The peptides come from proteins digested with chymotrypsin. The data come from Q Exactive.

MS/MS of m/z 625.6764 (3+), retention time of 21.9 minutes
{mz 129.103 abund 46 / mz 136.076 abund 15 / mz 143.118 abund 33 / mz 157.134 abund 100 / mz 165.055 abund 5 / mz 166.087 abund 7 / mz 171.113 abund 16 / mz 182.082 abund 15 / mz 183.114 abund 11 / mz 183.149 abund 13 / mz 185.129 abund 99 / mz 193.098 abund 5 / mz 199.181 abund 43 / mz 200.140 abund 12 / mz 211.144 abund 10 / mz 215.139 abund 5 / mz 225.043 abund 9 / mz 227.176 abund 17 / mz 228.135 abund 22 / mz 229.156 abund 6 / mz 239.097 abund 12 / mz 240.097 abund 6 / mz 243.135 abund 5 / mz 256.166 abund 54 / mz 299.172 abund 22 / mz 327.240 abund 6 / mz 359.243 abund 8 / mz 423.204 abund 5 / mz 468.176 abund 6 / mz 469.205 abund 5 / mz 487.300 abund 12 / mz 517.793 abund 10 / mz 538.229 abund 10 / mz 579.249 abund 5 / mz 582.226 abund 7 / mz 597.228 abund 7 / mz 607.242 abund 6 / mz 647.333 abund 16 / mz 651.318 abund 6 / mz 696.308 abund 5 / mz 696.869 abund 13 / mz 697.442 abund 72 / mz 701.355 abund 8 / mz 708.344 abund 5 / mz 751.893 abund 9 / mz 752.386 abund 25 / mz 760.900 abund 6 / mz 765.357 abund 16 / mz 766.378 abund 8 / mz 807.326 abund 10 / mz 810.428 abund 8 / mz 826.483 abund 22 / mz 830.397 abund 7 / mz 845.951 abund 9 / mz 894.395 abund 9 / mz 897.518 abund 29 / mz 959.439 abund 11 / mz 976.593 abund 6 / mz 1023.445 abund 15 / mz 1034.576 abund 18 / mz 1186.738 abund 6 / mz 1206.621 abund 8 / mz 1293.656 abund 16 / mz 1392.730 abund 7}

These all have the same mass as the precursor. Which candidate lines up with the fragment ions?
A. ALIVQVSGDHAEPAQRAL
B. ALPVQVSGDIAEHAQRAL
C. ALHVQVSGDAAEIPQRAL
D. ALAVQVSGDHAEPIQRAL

D, that is, ALAVQVSGDHAEPIQRAL.

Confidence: almost certain, 99%
Peak assignments: 143.118 = int AV-CO, 157.134 = a2, 171.113 = int AV, 183.149 = int PI-CO, 185.129 = b2, 200.140 = int VQ-CO, 211.144 = int PI, 228.135 = int VQ, 256.166 = b3, 299.172 = int AVQ, 359.243 = y3, 487.300 = y4, 517.793 = y9++, 647.333 = y12++, 696.869 = y13++, 697.442 = y6, 751.893 = y14-H2O++, 752.386 = y14-NH3++, 760.900 = y14++, 810.428 = y15++, 826.483 = y7, 845.951 = y16++, 897.518 = y8, 1034.576 = y9, 1206.621 = y11, 1293.656 = y12, 1392.730 = y13